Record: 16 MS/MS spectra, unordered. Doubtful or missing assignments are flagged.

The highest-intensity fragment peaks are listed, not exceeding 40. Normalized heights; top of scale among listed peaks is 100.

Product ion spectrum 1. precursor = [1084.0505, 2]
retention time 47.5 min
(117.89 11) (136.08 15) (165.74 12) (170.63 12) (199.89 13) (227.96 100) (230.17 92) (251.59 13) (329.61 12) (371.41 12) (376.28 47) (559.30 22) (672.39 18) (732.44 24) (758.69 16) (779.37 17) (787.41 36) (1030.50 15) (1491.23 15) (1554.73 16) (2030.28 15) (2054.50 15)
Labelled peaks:
376.28 → y(1) +K[TMT6plex]
732.44 → y(4) +NIE
559.30 → b(3) +[TMT6plex]-SNQ
672.39 → b(4) +L
787.41 → b(5) +D
1030.50 → b(7) +EN
230.17 → intact tag
What it could be:
- [TMT6plex]-SNQLDENSTTDNIEK[TMT6plex] isolated at M+1 - highly likely
Calculated monoisotopic mass: 2165.0854 Da
Matched intensity: 46%

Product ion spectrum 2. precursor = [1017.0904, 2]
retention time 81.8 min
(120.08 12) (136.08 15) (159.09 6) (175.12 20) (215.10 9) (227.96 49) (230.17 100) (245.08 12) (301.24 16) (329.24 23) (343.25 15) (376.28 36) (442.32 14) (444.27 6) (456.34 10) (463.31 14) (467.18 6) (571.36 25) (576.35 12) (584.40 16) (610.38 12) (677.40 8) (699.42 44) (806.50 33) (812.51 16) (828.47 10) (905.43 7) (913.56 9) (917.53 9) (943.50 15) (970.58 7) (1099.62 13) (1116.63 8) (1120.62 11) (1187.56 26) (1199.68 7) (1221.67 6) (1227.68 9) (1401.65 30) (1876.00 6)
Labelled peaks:
376.28 → y(1) +K[TMT6plex]
463.31 → y(2) +S
610.38 → y(3) +F
806.50 → y(5) +PV
1120.62 → y(8) +GQ[Deamidated]Q
1221.67 → y(9) +T
329.24 → b(1) +[TMT6plex]-V
442.32 → b(2) +L
571.36 → b(3) +E
699.42 → b(4) +Q
812.51 → b(5) +L
913.56 → b(6) +T
970.58 → b(7) +G
1099.62 → b(8) +Q[Deamidated]
1227.68 → b(9) +Q
917.53 → y(6)-NH3
301.24 → a(1)
1199.68 → a(9)
120.08 → imm(F)
230.17 → intact tag
What it could be:
- [TMT6plex]-VLEQLTGQ[Deamidated]QPVFSK[TMT6plex] - almost certain
Calculated monoisotopic mass: 2032.1610 Da
Matched intensity: 59%

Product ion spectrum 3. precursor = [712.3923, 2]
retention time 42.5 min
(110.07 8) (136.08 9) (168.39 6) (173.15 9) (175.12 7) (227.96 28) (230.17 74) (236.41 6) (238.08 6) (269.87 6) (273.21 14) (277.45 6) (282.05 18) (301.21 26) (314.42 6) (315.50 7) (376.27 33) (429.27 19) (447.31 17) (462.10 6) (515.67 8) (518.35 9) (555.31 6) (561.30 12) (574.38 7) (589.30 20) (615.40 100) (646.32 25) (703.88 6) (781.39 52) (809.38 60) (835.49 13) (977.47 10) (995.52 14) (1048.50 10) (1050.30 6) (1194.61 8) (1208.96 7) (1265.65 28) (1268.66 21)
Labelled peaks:
376.27 → y(1) +K[TMT6plex]
447.31 → y(2) +A
518.35 → y(3) +A
615.40 → y(4) +P
835.49 → y(6) +GY
995.52 → y(7) +C[Carbamidomethyl]
301.21 → b(1) +[TMT6plex]-A
429.27 → b(2) +Q
589.30 → b(3) +C[Carbamidomethyl]
646.32 → b(4) +G
809.38 → b(5) +Y
977.47 → b(7) +PA
1048.50 → b(8) +A
273.21 → a(1)
561.30 → a(3)
781.39 → a(5)
703.88 → precursor-NH3++
136.08 → imm(Y)
230.17 → intact tag
What it could be:
- [TMT6plex]-AQC[Carbamidomethyl]GYPAAK[TMT6plex] - almost certain
Calculated monoisotopic mass: 1422.7695 Da
Matched intensity: 72%

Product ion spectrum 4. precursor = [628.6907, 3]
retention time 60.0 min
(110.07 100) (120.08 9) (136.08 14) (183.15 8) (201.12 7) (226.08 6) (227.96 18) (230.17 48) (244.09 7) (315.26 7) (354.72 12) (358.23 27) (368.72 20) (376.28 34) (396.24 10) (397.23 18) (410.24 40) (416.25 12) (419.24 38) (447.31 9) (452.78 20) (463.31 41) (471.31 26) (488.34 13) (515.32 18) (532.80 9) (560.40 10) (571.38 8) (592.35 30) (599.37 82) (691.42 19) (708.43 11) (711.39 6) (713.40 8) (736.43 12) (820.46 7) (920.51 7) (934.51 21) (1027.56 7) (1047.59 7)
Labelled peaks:
376.28 → y(1) +K[TMT6plex]
463.31 → y(2) +S
592.35 → y(3) +Q[Deamidated]
691.42 → y(4) +V
820.46 → y(5) +E
934.51 → y(6) +N
1047.59 → y(7) +L
358.23 → b(1) +[TMT6plex]-Q
471.31 → b(2) +L
599.37 → b(3) +Q
736.43 → b(4) +H
368.72 → b(4)++
419.24 → b(5)++ +T
532.80 → b(7)++ +LN
711.39 → b(10)++ +EVQ[Deamidated]
410.24 → b(5)-H2O++
571.38 → a(3)
708.43 → a(4)
226.08 → internal NE-H2O
244.09 → internal NE
110.07 → imm(H)
230.17 → intact tag
What it could be:
- [TMT6plex]-QLQHTLNEVQ[Deamidated]SK[TMT6plex] - almost certain
Calculated monoisotopic mass: 1883.0518 Da
Matched intensity: 75%

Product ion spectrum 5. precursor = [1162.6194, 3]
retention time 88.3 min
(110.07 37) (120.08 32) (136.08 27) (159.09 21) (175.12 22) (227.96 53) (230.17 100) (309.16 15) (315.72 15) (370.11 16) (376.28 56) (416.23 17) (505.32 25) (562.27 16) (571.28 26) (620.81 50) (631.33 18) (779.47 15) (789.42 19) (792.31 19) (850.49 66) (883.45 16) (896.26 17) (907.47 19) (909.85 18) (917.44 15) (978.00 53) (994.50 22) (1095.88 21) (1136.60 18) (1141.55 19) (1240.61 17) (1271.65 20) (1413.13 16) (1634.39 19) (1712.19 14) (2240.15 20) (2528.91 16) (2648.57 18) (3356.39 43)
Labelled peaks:
376.28 → y(1) +K[TMT6plex]
505.32 → y(2) +E
850.49 → y(5) +PTF
416.23 → b(2) +[TMT6plex]-GE
1141.55 → b(8)
571.28 → b(8)++
1240.61 → b(9) +V
620.81 → b(9)++
883.45 → b(14)++
907.47 → b(6)-H2O
994.50 → b(7)-H2O
562.27 → b(8)-H2O++
110.07 → imm(H)
120.08 → imm(F)
230.17 → intact tag
What it could be:
- [TMT6plex]-GEPQFHSEVPVSIEIIETDANIPTFEK[TMT6plex] isolated at M+1 - highly likely
Calculated monoisotopic mass: 3483.8179 Da
Matched intensity: 49%

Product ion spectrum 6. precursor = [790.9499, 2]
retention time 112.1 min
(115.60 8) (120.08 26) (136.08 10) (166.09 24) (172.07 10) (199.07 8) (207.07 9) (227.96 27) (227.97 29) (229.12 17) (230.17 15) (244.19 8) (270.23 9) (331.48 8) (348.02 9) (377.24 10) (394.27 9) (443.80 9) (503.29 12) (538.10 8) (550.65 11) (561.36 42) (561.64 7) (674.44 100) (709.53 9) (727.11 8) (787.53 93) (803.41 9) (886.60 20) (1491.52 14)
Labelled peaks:
166.09 → y(1) +F
377.24 → b(1) +[TMT6plex]-F
561.36 → b(3) +LA
674.44 → b(4) +I
787.53 → b(5) +I
886.60 → b(6) +V
172.07 → internal GGG
229.12 → internal VE
120.08 → imm(F)
230.17 → intact tag
What it could be:
- [TMT6plex]-FLAIIVESAGGGAF - highly likely
Calculated monoisotopic mass: 1579.8813 Da
Matched intensity: 62%

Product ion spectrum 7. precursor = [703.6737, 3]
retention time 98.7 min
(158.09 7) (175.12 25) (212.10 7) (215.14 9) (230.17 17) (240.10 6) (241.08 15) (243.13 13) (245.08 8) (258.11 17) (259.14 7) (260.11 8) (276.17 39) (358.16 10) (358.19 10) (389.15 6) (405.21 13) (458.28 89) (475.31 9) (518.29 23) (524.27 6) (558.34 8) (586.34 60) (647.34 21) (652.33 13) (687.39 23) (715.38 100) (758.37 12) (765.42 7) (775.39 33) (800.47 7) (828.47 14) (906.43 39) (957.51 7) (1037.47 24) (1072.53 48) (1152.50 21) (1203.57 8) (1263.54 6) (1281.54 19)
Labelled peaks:
175.12 → y(1) +R
276.17 → y(2) +T
405.21 → y(3) +E
518.29 → y(4) +L
647.34 → y(5) +E
775.39 → y(6) +Q
906.43 → y(7) +M
1037.47 → y(8) +M
1152.50 → y(9) +D
1281.54 → y(10) +E
458.28 → b(1) +[TMT6plex]-K[Succinyl]
586.34 → b(2) +Q
715.38 → b(3) +E
358.19 → b(3)++
828.47 → b(4) +L
957.51 → b(5) +E
1072.53 → b(6) +D
1203.57 → b(7) +M
158.09 → y(1)-NH3
259.14 → y(2)-NH3
758.37 → y(6)-NH3
1263.54 → y(10)-H2O
558.34 → a(2)
687.39 → a(3)
800.47 → a(4)
215.14 → internal EL-CO
240.10 → internal QE-H2O
243.13 → internal EL
245.08 → internal ED
258.11 → internal QE
260.11 → internal MQ
358.16 → internal LED
389.15 → internal MQE
230.17 → intact tag
What it could be:
- [TMT6plex]-K[Succinyl]QELEDMMQELETR - highly likely
Calculated monoisotopic mass: 2107.9969 Da
Matched intensity: 93%

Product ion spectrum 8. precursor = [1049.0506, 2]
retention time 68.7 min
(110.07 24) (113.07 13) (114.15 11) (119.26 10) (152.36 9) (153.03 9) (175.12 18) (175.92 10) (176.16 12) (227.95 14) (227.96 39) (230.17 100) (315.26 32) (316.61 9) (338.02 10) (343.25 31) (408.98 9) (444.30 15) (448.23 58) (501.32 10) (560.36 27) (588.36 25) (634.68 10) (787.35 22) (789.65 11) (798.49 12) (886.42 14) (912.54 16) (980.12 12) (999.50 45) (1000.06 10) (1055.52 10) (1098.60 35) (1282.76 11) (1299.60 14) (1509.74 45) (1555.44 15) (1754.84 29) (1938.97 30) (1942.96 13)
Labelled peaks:
175.12 → y(1) +R
448.23 → y(3) +WS
787.35 → y(6) +HSD
886.42 → y(7) +V
999.50 → y(8) +I
1299.60 → y(11) +NAD
1509.74 → y(13) +PL
1754.84 → y(16) +TGS
343.25 → b(1) +[TMT6plex]-I
444.30 → b(2) +T
501.32 → b(3) +G
588.36 → b(4) +S
798.49 → b(6) +PL
912.54 → b(7) +N
1098.60 → b(9) +AD
315.26 → a(1)
560.36 → a(4)
110.07 → imm(H)
230.17 → intact tag
What it could be:
- [TMT6plex]-ITGSPLNADIVHSDWSR - almost certain
Calculated monoisotopic mass: 2096.0854 Da
Matched intensity: 67%

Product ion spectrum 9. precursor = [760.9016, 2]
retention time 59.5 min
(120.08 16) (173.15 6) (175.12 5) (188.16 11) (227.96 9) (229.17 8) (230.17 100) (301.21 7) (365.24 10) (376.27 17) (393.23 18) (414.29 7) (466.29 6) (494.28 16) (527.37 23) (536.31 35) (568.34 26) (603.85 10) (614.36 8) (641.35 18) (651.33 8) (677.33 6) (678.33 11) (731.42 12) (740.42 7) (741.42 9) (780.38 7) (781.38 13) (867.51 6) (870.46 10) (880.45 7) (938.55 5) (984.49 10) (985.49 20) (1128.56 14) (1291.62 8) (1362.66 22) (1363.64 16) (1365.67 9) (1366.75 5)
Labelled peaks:
376.27 → y(1) +K[TMT6plex]
536.31 → y(2) +C[Carbamidomethyl]
651.33 → y(3) +D
780.38 → y(4) +E
393.23 → b(1) +[TMT6plex]-Y
494.28 → b(2) +T
641.35 → b(3) +F
740.42 → b(4) +V
984.49 → b(6) +ED
365.24 → a(1)
466.29 → a(2)
120.08 → imm(F)
230.17 → intact tag
741.42 → b(4) isotope
781.38 → y(4) isotope
985.49 → b(6) isotope
What it could be:
- [TMT6plex]-YTFVEDC[Carbamidomethyl]K[TMT6plex] isolated at M+1 - almost certain
Calculated monoisotopic mass: 1518.7794 Da
Matched intensity: 55%

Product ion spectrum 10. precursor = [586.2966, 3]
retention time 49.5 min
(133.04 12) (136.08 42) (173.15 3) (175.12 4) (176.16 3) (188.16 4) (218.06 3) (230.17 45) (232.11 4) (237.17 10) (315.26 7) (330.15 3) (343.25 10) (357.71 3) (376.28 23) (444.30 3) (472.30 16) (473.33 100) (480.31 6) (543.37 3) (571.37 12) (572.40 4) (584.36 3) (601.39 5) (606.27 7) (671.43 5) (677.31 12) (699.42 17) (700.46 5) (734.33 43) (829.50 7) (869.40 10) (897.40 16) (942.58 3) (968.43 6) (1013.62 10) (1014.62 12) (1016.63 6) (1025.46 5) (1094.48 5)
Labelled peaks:
376.28 → y(1) +K[TMT6plex]
473.33 → y(2) +P
237.17 → y(2)++
572.40 → y(3) +V
606.27 → b(3) +[TMT6plex]-N[Deamidated]C[Carbamidomethyl]T
677.31 → b(4) +A
734.33 → b(5) +G
897.40 → b(6) +Y
968.43 → b(7) +A
1025.46 → b(8) +G
869.40 → a(6)
218.06 → internal GC[Carbamidomethyl]
133.04 → imm(C(cam))
136.08 → imm(Y)
230.17 → intact tag
What it could be:
- [TMT6plex]-N[Deamidated]C[Carbamidomethyl]TAGYAGC[Carbamidomethyl]VPK[TMT6plex] - almost certain
Calculated monoisotopic mass: 1755.8690 Da
Matched intensity: 68%

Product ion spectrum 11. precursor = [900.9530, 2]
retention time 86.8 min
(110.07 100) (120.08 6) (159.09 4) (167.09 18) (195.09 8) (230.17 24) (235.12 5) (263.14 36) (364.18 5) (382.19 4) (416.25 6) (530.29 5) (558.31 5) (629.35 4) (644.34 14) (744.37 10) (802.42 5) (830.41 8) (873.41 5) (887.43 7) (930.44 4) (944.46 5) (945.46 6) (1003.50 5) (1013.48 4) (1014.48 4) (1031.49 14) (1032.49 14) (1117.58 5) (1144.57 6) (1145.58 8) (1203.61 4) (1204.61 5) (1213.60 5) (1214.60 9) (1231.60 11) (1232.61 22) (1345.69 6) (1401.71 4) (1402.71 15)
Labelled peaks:
263.14 → y(2) +PF
416.25 → b(1) +[TMT6plex]-W
530.29 → b(2) +N
644.34 → b(3) +N
830.41 → b(4) +W
887.43 → b(5) +G
944.46 → b(6) +G
1031.49 → b(7) +S
1144.57 → b(8) +L
1231.60 → b(9) +S
1401.71 → b(11) +IG
382.19 → y(3)-H2O
1013.48 → b(7)-H2O
1213.60 → b(9)-H2O
802.42 → a(4)
1003.50 → a(7)
1203.61 → a(9)
167.09 → internal GH-CO
195.09 → internal GH
235.12 → internal HP
110.07 → imm(H)
120.08 → imm(F)
159.09 → imm(W)
230.17 → intact tag
945.46 → b(6) isotope
1014.48 → b(7)-H2O isotope
1032.49 → b(7) isotope
1145.58 → b(8) isotope
1204.61 → a(9) isotope
What it could be:
- [TMT6plex]-WNNWGGSLSIGHPF - almost certain
Calculated monoisotopic mass: 1799.8946 Da
Matched intensity: 79%

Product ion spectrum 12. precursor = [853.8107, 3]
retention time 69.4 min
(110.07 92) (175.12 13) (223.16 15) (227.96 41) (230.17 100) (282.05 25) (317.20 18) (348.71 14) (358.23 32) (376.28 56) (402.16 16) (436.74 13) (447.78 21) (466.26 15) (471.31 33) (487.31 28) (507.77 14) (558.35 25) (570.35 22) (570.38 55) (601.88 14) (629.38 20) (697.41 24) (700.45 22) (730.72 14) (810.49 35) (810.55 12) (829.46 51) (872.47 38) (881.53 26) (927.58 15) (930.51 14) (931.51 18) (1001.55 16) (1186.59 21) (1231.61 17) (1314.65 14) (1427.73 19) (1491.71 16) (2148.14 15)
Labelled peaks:
376.28 → y(1) +K[TMT6plex]
697.41 → y(4) +GTY
810.49 → y(5) +L
881.53 → y(6) +A
317.20 → b(1) +[TMT6plex]-S
558.35 → b(3) +LQ
629.38 → b(4) +A
872.47 → b(6) +QD
1186.59 → b(10)
1314.65 → b(11) +Q
1427.73 → b(12) +L
110.07 → imm(H)
230.17 → intact tag
What it could be:
- [TMT6plex]-SLQAQDAAGDQLHIALGTYK[TMT6plex] isolated at M+1 - highly likely
Calculated monoisotopic mass: 2557.3906 Da
Matched intensity: 46%

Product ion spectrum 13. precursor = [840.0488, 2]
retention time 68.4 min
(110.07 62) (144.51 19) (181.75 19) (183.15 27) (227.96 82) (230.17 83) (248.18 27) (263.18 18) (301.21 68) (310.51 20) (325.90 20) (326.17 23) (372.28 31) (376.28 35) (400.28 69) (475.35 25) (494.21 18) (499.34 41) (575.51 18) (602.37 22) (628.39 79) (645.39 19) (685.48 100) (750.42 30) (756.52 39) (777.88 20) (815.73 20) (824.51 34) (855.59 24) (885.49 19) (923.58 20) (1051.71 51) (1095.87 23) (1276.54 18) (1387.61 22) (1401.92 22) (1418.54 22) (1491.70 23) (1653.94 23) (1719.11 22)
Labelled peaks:
376.28 → y(1) +K[TMT6plex]
475.35 → y(2) +V
685.48 → y(4) +PI
756.52 → y(5) +A
855.59 → y(6) +V
1051.71 → y(8) +PV
301.21 → b(1) +[TMT6plex]-A
400.28 → b(2) +V
499.34 → b(3) +V
628.39 → b(4) +Q[Deamidated]
824.51 → b(6) +PV
923.58 → b(7) +V
372.28 → a(2)
326.17 → internal VQ[Deamidated]P
230.17 → intact tag
What it could be:
- [TMT6plex]-AVVQ[Deamidated]PVVAPIVK[TMT6plex] - almost certain
Calculated monoisotopic mass: 1678.0799 Da
Matched intensity: 53%

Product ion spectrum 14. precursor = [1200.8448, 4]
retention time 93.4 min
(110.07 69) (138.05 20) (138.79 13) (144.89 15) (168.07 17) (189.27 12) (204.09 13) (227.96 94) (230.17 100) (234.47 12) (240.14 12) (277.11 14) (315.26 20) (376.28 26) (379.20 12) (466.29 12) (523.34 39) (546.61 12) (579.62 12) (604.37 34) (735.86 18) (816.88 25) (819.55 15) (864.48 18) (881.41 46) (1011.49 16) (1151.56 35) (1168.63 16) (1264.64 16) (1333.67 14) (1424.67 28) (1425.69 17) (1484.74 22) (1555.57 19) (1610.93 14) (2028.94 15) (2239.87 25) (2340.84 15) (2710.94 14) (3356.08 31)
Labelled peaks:
376.28 → y(1) +K[TMT6plex]
523.34 → y(2) +F
1484.74 → y(10)
604.37 → b(3) +[TMT6plex]-IFN
864.48 → b(5) +PY
1151.56 → b(8) +GDD
1264.64 → b(9) +I
1424.67 → b(10) +C[Carbamidomethyl]
816.88 → b(12)++ +HA
881.41 → b(13)++ +E
1011.49 → b(15)++ +LF
315.26 → a(1)
110.07 → imm(H)
230.17 → intact tag
What it could be:
- [TMT6plex]-IFNPYGDDIC[Carbamidomethyl]HAELFYDSLDSQQK[TMT6plex]PLEDQYTDFK[TMT6plex] isolated at M+1 - highly likely
Calculated monoisotopic mass: 4798.3357 Da
Matched intensity: 51%

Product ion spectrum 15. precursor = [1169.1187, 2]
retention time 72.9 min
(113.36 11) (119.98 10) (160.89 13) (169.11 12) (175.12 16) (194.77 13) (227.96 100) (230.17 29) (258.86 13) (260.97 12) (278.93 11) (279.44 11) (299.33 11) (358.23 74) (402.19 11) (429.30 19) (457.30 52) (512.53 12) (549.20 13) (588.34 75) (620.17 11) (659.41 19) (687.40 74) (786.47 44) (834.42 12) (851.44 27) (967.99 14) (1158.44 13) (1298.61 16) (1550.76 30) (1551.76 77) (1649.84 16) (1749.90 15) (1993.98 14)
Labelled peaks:
175.12 → y(1) +R
851.44 → y(7)
1550.76 → y(14)
358.23 → b(1) +[TMT6plex]-Q
457.30 → b(2) +V
588.34 → b(3) +M
687.40 → b(4) +V
786.47 → b(5) +V
834.42 → y(7)-NH3
429.30 → a(2)
659.41 → a(4)
230.17 → intact tag
1551.76 → y(14) isotope
What it could be:
- [TMT6plex]-QVMVVPVGPAYDQYAQSVR isolated at M+1 - highly likely
Calculated monoisotopic mass: 2335.2197 Da
Matched intensity: 61%

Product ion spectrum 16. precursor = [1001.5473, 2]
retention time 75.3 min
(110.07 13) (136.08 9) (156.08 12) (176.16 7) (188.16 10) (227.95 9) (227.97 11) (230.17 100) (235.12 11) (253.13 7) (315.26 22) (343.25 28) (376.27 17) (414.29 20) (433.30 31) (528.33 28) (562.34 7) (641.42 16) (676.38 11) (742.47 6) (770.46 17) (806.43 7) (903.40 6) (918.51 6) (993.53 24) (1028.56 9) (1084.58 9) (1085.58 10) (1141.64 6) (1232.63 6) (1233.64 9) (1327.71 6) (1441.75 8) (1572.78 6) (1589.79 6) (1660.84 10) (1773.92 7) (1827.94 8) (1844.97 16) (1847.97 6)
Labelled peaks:
376.27 → y(1) +K[TMT6plex]
433.30 → y(2) +G
562.34 → y(3) +E
676.38 → y(4) +N
918.51 → y(6) +LE
1232.63 → y(8) +E[Carbamidomethyl]Q
343.25 → b(1) +[TMT6plex]-I
414.29 → b(2) +A
528.33 → b(3) +N
641.42 → b(4) +L
770.46 → b(5) +E
1084.58 → b(7) +E[Carbamidomethyl]Q
1028.56 → y(7)-H2O
315.26 → a(1)
742.47 → a(5)
230.17 → intact tag
1085.58 → b(7) isotope
1233.64 → y(8) isotope
What it could be:
- [TMT6plex]-IANLEE[Carbamidomethyl]QLENEGK[TMT6plex] - more likely than not

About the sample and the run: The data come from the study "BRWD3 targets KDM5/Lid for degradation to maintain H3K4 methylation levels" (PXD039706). Organism(s): Drosophila melanogaster. Experimental condition: material: embryos; time: 18-24 h after egg laying; extract: anti-HA immunoprecipitation; mixed conditions: BRWD3-HA IP and Oregon-R control IP, 3 replicates each. Proteins were digested with trypsin. The instrument was Orbitrap Fusion, and the fragmentation method was HCD.